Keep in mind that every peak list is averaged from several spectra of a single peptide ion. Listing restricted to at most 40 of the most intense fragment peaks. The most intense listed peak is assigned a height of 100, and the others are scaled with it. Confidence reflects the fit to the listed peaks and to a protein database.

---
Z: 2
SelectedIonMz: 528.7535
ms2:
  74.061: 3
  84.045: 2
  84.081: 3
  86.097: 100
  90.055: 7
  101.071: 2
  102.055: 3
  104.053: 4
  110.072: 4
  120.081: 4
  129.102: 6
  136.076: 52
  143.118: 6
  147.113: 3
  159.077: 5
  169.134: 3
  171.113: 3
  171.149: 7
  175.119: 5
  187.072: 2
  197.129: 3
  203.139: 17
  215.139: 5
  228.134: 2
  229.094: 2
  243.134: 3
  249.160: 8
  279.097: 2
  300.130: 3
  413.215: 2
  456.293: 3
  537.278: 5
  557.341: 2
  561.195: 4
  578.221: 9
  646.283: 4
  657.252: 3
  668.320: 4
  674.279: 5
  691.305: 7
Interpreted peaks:
L/I immonium	86.097
Y immonium	136.076
y2	203.139
b5	578.221
y1	90.055
b6	691.305
b6-NH3	674.279
internal DA-CO	159.077
b5-NH3	561.195
internal ANN	300.130
internal NN	229.094
b2	279.097
internal DA	187.072
internal NI	228.134
internal ANNI	413.215
Candidate: YDANNIYLA (confidence 99%)
Mods: none | Order not fixed by the main ion series: Y1-D2, A3-N5

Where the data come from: This sample is of Escherichia coli origin. Peptides were fragmented with HCD.